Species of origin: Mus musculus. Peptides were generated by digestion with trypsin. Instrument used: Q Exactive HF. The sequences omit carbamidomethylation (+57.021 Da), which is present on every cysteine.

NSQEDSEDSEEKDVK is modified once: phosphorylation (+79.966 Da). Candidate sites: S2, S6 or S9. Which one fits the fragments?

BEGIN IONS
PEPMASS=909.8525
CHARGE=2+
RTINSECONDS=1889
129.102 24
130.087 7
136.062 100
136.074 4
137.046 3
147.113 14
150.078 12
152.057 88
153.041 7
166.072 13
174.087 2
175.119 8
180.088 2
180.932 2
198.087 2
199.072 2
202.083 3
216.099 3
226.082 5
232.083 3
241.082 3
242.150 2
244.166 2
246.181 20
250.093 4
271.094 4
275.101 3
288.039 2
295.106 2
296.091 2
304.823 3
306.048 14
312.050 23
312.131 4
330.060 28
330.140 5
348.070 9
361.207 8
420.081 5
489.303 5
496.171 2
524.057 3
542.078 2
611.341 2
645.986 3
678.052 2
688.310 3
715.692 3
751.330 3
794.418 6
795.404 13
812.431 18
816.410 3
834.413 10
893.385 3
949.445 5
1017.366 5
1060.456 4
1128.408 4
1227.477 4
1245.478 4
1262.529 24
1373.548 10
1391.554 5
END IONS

site: S6 | peptide: NSQEDS[Phospho]EDSEEKDVK. Ion evidence (y7 at 834.413 and y8 at 949.445) fits S6, not S9. Fits S6, not S2: b2 at 202.083, b3 at 330.140 and y10 at 1245.478.

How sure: 99%
Peak labels:
147.113,y1
246.181,y2
361.207,y3
489.303,y4
834.413,y7
949.445,y8
1245.478,y10
202.083,b2
330.140,b3
129.102,y1-H2O
130.087,y1-NH3
816.410,y7-H2O
1227.477,y10-H2O
1262.529,y11-H3PO4
312.131,b3-H2O
174.087,a2